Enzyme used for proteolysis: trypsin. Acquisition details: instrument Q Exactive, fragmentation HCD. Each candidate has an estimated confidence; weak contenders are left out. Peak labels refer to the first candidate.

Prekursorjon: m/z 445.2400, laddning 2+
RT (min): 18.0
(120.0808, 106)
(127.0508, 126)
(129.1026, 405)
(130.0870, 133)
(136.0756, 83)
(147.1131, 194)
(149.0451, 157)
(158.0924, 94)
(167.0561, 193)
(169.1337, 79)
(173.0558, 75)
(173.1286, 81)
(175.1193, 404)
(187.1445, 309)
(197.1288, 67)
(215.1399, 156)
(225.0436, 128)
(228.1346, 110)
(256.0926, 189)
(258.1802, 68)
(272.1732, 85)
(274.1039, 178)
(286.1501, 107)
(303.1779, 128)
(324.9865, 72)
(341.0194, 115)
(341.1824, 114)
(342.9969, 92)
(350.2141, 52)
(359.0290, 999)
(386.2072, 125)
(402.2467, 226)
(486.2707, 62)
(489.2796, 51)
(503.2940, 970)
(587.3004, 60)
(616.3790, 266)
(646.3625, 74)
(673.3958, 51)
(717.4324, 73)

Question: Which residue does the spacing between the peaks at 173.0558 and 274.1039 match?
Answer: The interval measures 101.0481 and matches threonine (T), residue mass 101.0477.

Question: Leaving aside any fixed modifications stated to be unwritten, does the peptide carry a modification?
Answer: No reportable modification.

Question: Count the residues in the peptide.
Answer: Peptide length = 8 residues.

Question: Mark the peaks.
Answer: y1 175.1193, y2 303.1779, y3 402.2467, y4 503.2940, y5 616.3790, y6 717.4324, b2 173.0558, b3 274.1039, b6 587.3004, y1-NH3 158.0924, y2-NH3 286.1501, y4-NH3 486.2707, y6-H2O++ 350.2141, b3-H2O 256.0926, int TL-CO 187.1445, int TL-H2O 197.1288, int TL 215.1399, int VQ 228.1346

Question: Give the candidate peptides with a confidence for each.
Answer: GDTLTVQR, 99%

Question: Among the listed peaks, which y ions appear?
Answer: y1, y2, y3, y4, y5 and y6.

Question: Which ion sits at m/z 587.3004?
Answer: The peak at m/z 587.3004 is b6: the first 6 residues (GDTLTV), charge 1+.

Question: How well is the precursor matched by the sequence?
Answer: The theoretical m/z is 445.2405, which gives an error of -1.2 ppm.

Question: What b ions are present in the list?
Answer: b2, b3 and b6.